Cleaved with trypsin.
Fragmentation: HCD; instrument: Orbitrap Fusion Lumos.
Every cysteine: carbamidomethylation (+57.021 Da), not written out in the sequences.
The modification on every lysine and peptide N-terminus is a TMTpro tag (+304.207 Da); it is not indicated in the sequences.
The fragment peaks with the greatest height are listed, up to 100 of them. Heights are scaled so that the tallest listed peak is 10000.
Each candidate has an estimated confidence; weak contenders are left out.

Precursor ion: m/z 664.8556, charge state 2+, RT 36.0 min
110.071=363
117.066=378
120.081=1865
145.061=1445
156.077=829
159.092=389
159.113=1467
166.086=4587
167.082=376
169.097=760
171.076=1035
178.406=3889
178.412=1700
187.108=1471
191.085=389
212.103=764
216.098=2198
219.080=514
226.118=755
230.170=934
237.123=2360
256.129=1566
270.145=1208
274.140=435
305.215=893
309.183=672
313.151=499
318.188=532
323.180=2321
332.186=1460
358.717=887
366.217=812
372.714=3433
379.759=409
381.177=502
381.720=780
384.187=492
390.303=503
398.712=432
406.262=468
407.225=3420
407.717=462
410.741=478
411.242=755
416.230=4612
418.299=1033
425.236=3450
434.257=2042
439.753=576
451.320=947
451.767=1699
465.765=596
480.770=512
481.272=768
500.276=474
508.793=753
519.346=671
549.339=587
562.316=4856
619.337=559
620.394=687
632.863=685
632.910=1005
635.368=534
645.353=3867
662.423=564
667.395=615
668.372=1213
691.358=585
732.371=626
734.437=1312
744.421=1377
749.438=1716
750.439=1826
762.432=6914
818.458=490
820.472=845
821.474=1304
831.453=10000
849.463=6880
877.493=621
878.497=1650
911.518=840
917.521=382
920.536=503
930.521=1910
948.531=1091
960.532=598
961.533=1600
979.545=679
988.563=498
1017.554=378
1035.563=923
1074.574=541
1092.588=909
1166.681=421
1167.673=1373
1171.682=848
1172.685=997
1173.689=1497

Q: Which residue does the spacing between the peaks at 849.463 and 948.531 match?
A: The peaks are 99.068 apart, matching valine (V) with residue mass 99.068.

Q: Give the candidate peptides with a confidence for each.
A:
#1 EQTVSVSGAF (high)

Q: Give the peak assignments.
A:
b5-H2O	831.45
b4	762.43
b5	849.46
b2	562.32
y1	166.09
b3-H2O	645.35
y2	237.12
internal SGA	216.10
b1	434.26
b6-H2O	930.52
imm F	120.08
internal SVS-H2O	256.13
b4-H2O	744.42
a4	734.44
a5	821.47
b6	948.53
b7	1035.56
b8	1092.59
tag ion	305.22
b8-H2O	1074.57
a3	635.37
a6	920.54
y4	381.18
a1	406.26
internal SVS	274.14
b7-H2O	1017.55

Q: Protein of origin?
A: Lysosome-associated membrane glycoprotein 2 (LAMP2, P13473), residues 334 to 343.

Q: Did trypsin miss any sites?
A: None present.

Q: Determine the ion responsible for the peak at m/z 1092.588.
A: m/z 1092.588 is identified as b8, representing the first 8 residues (EQTVSVSG), charge 1+.